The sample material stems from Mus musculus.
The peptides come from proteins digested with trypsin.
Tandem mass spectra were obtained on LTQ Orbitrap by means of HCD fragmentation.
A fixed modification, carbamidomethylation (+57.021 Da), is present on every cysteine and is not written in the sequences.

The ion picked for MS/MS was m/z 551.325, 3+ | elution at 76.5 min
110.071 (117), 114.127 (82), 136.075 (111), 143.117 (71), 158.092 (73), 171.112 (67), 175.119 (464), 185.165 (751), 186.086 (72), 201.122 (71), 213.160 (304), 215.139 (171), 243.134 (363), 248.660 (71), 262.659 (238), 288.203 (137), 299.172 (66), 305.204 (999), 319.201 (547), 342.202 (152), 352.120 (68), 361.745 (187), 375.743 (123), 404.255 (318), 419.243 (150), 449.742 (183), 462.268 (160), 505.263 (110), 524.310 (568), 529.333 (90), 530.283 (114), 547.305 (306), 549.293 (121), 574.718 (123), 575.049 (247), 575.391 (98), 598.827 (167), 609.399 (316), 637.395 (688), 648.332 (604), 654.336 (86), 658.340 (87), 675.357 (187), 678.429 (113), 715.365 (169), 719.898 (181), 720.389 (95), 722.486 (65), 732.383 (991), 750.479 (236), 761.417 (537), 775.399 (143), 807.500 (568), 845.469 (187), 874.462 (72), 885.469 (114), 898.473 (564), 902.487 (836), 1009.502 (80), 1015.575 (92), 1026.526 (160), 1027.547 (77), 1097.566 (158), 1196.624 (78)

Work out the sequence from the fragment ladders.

The precursor's neutral mass is 1650.953 Da, given m/z 551.325 and charge 3+.

The y series goes from the C-terminus, and its starting value is water plus a proton (19.018):
y1 175.119: +156.101 = R
y2 288.203: +113.084 = L/I
y3 419.243: +131.040 = M
y4 547.305: +128.062 = Q
y5 675.357: +128.052 = Q
y6 732.383: +57.026 = G
y7 845.469: +113.086 = L/I
y8 902.487: +57.018 = G
y9 1015.575: +113.088 = L/I
MH+ minus the last y ion: 636.39 = a stretch of undetermined residues

Reading the b ions from the N-terminus, with a proton (1.007) as the start:
b ion 524.310: +523.303 = a stretch of undetermined residues
b ion 637.395: +113.085 = L/I
b ion 750.479: +113.084 = L/I
b ion 807.500: +57.021 = G

So far the sequence reads <gap 523.303>LLGLGQQMLR, with masses in place of the unread parts. Mass does not tell L from I, so L stands for either.

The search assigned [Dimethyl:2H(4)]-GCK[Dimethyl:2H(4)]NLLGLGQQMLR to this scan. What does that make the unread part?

523.303: [Dimethyl:2H(4)]-GC[Carbamidomethyl]K[Dimethyl:2H(4)]N, 523.303 by calculation
Whole peptide: calculated 1650.951 Da, measured 1650.953.

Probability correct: 0.90
Annotation: 143.117 LG-CO internal, 158.092 y1-NH3, 171.112 LG internal, 175.119 y1, 186.086 GQ internal, 262.659 b4^2, 288.203 y2, 299.172 LGQ internal, 319.201 b5^2, 375.743 b6^2, 404.255 b7^2, 419.243 y3, 524.310 b4, 547.305 y4, 609.399 a5, 637.395 b5, 658.340 y5-NH3, 675.357 y5, 722.486 a6, 732.383 y6, 750.479 b6, 807.500 b7, 845.469 y7, 885.469 y8-NH3, 902.487 y8, 1015.575 y9